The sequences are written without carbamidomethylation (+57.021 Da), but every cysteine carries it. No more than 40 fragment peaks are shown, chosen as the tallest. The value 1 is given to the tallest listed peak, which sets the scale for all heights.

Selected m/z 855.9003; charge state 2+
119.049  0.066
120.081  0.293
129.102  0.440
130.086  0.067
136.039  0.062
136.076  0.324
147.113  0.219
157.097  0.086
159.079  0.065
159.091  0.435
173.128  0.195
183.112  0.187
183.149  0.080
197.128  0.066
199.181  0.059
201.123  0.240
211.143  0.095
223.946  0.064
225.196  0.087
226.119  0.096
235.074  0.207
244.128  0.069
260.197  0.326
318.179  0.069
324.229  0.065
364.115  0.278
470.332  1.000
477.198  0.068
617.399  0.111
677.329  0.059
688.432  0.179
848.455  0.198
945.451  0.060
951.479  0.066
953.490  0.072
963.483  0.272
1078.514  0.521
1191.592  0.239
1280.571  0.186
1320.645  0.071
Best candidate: GVSM[+15.9949]ELDDCAFPLLK (fairly confident, 90%)
Modified residues: oxidation on M4
Molecular formula: C74H119N17O25S2
Monoisotopic mass: 1709.8004 Da
Explained intensity: 68%
Bonds covered: 12 of 14
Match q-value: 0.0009
Protein's organism: Dictyostelium discoideum
Residues whose order the peaks leave open: G1-V2, P12-L13
Peaks accounted for: 147.113 (y(1)+); 260.197 (y(2)+); 470.332 (y(4)+); 617.399 (y(5)+); 688.432 (y(6)+); 848.455 (y(7)+); 963.483 (y(8)+); 1078.514 (y(9)+); 1191.592 (y(10)+); 1320.645 (y(11)+); 157.097 (b(2)+); 244.128 (b(3)+); 130.086 (y(1)-NH3+); 226.119 (b(3)-H2O+); 129.102 (a(2)+); 183.149 (internal PL-CO); 211.143 (internal PL); 235.074 (internal SM[+15.9949]); 324.229 (internal PLL); 364.115 (internal SM[+15.9949]E); 477.198 (internal SM[+15.9949]EL); 120.081 (immonium F)

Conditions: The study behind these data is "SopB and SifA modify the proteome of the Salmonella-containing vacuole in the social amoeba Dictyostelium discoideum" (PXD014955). The study's record names Dictyostelium discoideum and Salmonella enterica subsp. enterica serovar Typhimurium str. 14028S. The protease used was trypsin. Setup: Q Exactive, HCD.